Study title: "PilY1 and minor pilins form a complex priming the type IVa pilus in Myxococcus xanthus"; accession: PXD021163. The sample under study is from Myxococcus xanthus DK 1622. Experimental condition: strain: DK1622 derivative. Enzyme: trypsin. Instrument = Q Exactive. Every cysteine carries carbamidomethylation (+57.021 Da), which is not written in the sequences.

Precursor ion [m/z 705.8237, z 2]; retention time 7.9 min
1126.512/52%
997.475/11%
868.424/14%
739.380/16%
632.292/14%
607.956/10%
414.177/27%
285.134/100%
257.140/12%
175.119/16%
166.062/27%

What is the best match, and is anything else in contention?
- FHEEEHQEAVR	99%

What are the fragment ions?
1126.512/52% [y9]
997.475/11% [y8]
868.424/14% [y7]
739.380/16% [y6]
632.292/14% [y10^2]
607.956/10% [none]
414.177/27% [b3]
285.134/100% [b2]
257.140/12% [a2]
175.119/16% [y1]
166.062/27% [none]

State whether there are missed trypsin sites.
Zero.

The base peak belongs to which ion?
The peak at m/z 285.134 comes from b2, that is, the first 2 residues (FH), charge 1+.